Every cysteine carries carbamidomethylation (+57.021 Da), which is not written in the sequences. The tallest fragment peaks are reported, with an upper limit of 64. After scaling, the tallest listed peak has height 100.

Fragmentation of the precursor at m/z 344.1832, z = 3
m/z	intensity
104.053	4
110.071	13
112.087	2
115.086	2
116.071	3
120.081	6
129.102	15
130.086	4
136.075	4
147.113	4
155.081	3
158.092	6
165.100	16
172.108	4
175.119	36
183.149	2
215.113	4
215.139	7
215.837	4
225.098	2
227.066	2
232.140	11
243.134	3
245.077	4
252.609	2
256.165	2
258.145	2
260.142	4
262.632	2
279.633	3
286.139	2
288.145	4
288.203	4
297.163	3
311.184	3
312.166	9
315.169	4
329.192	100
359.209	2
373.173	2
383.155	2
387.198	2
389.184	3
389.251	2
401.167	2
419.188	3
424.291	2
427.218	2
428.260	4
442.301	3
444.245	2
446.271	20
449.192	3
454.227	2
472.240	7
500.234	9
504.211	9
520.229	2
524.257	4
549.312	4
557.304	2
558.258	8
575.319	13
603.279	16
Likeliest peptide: MKEDVVPGR
ID confidence: 99%
PTMs: none
Theoretical neutral mass: 1029.5277 Da
Mass error: +0.1 ppm
Cleavages seen: 7 of 8
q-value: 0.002
Observed mass: 1029.528 Da
Ion assignments: 175.119 y(1) | 232.140 y(2) | 329.192 y(3) | 165.100 y(3)^2 | 428.260 y(4) | 260.142 b(2) | 389.184 b(3) | 504.211 b(4) | 252.609 b(4)^2 | 603.279 b(5) | 158.092 y(1)-NH3 | 215.113 y(2)-NH3 | 311.184 y(3)-H2O | 312.166 y(3)-NH3 | 155.081 internal-PG | 227.066 internal-ED-H2O | 245.077 internal-ED | 258.145 internal-KE | 373.173 internal-KED | 472.240 internal-KEDV | 104.053 imm. M | 112.087 imm. R-NH3

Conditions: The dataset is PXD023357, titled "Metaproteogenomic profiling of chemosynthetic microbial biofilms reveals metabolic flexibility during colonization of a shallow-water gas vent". Experimental condition: organism: microbial mat metagenome (Epsilon- and Gammaproteobacteria); material: filamentous microbial biofilm; setting: shallow-water marine gas vent, about 3 m depth; extract: total protein, Laemmli buffer and urea, in-gel trypsin digest; method: label-free nanoLC-MS/MS, C18, Q Exactive HF, data-dependent acquisition. Digestion of the proteins employed trypsin.